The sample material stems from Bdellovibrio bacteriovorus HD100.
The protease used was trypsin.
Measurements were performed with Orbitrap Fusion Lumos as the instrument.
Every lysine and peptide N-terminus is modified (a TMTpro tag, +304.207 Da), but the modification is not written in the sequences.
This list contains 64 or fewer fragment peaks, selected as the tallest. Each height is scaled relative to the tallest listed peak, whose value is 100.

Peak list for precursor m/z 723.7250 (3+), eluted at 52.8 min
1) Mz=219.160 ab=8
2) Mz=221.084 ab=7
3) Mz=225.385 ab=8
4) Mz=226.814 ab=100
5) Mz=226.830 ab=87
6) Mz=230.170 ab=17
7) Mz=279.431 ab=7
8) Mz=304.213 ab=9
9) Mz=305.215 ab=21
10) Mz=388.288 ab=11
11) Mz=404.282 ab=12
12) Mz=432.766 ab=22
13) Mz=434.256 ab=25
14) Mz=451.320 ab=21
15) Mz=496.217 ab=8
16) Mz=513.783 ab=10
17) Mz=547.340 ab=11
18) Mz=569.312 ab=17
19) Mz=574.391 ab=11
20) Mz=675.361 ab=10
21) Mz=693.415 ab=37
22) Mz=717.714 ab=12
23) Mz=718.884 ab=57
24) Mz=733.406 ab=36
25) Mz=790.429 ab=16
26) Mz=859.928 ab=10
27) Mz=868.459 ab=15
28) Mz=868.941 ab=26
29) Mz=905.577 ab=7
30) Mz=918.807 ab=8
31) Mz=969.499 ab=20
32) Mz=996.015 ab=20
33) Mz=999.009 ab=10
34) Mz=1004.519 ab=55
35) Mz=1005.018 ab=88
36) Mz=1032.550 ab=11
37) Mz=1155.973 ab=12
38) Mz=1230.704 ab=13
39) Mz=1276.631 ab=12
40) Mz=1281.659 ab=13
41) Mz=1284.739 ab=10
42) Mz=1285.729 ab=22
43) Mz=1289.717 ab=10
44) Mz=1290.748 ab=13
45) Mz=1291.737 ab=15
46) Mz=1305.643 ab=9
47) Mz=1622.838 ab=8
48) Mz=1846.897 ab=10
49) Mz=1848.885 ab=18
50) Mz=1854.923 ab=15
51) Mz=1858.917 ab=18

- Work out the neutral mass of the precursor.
  First m/z − 1.00728, then × 3: 2168.153 Da.

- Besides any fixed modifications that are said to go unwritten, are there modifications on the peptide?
  No, none to report.

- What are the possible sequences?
  ELADGLEGTDQERK
Chance of being right: 0.99

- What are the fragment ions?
  y2^2+ 304.21, whole tag 305.22, y4^2+ 432.77, b1 434.26, y1 451.32, b2 547.34, y7^2+ 569.31, p-H2O^3+ 717.71, y10^2+ 718.88, b4 733.41, b5 790.43, b13^2+ 859.93, y13^2+ 868.46, b7 1032.55, b10 1305.64, y12 1622.84

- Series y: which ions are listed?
  y1, y2, y4, y7, y10, y12 and y13.

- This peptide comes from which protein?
  JmjC domain-containing protein (yxbC, Q6MH74), residues 262 to 275.